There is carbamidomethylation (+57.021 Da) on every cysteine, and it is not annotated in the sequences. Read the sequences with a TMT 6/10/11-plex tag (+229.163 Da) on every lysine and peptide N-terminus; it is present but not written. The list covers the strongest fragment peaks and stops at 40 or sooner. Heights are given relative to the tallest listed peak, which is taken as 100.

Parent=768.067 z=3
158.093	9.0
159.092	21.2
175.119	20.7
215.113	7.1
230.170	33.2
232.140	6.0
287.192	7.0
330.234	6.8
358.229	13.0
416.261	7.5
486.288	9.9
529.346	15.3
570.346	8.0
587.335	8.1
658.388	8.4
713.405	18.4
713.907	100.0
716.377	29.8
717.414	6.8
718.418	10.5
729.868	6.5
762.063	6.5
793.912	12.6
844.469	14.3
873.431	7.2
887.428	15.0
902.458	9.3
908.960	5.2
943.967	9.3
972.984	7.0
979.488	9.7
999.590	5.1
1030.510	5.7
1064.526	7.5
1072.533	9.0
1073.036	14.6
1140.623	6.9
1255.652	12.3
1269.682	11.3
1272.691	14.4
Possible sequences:
  QQTEWQSGQRWELALGR (0.99)
Mods: only the fixed ones
Share of listed intensity explained: 60%
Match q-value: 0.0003
Protein match: Apolipoprotein E (APOE, P02649)
Protein's organism: Homo sapiens
Fragment ions:
158.093	9.0 <y1-NH3>
159.092	21.2 <W immonium>
175.119	20.7 <y1>
215.113	7.1 <y2-NH3>
230.170	33.2 <intact tag>
232.140	6.0 <y2>
287.192	7.0 <?>
330.234	6.8 <a1>
358.229	13.0 <b1>
416.261	7.5 <y4>
486.288	9.9 <b2>
529.346	15.3 <y5>
570.346	8.0 <?>
587.335	8.1 <b3>
658.388	8.4 <y6>
713.405	18.4 <?>
713.907	100.0 <?>
716.377	29.8 <b4>
717.414	6.8 <?>
718.418	10.5 <?>
729.868	6.5 <b10 2+>
762.063	6.5 <precursor-H2O 3+>
793.912	12.6 <y13 2+>
844.469	14.3 <y7>
873.431	7.2 <?>
887.428	15.0 <b12 2+>
902.458	9.3 <b5>
908.960	5.2 <y15 2+>
943.967	9.3 <b13 2+>
972.984	7.0 <y16 2+>
979.488	9.7 <b14 2+>
999.590	5.1 <?>
1030.510	5.7 <b6>
1064.526	7.5 <?>
1072.533	9.0 <?>
1073.036	14.6 <?>
1140.623	6.9 <?>
1255.652	12.3 <y11-NH3>
1269.682	11.3 <?>
1272.691	14.4 <y11>

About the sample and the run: Sampled organism(s): Homo sapiens. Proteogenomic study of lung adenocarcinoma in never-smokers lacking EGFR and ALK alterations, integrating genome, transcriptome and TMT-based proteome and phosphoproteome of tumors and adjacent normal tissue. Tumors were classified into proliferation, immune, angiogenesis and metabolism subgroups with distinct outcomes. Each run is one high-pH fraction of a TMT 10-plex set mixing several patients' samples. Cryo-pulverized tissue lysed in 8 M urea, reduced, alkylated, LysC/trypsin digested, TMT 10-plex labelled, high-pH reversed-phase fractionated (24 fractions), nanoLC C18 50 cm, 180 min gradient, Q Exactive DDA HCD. Conditions of this sample: material: lung tissue; clinical group: never-smoker lung adenocarcinoma without EGFR or ALK alteration; extract: tryptic peptides, high-pH reversed-phase fraction, global proteome; fraction: 15. The protease here was trypsin. Data were collected with HCD fragmentation on Q Exactive.